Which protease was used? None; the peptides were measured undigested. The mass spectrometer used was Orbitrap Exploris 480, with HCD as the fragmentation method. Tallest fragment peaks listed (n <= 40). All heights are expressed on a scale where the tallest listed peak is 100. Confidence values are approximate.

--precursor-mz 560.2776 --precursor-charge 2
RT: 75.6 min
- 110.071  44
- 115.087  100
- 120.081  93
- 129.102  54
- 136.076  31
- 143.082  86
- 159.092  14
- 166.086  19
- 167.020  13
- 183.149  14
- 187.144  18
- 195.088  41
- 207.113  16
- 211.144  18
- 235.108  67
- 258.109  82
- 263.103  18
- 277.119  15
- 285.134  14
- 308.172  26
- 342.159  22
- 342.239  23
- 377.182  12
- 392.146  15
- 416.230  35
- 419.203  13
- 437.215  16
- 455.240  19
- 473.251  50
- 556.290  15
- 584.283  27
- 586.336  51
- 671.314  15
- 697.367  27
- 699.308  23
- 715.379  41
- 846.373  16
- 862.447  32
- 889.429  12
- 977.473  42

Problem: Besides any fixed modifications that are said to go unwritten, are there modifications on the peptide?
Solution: No reportable modification.

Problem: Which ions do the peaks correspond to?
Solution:
| m/z | ion |
|---|---|
| 416.230 | y3 +HFL |
| 473.251 | y4 +G |
| 586.336 | y5 +I |
| 715.379 | y6 +E |
| 862.447 | y7 +F |
| 977.473 | y8 +D |
| 143.082 | b2 +AA |
| 258.109 | b3 +D |
| 455.240 | y4-H2O |
| 697.367 | y6-H2O |
| 115.087 | a2 |
| 195.088 | int GH |
| 235.108 | int DF-CO |
| 263.103 | int DF |
| 277.119 | int FE |
| 285.134 | int HF |
| 308.172 | int IGH |
| 342.159 | int GHF |
| 392.146 | int DFE |
| 437.215 | int EIGH |
| 110.071 | H immonium |
| 120.081 | F immonium |

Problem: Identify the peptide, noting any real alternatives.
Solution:
#1 AADFEIGHFL	confident

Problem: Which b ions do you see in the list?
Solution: b2 and b3.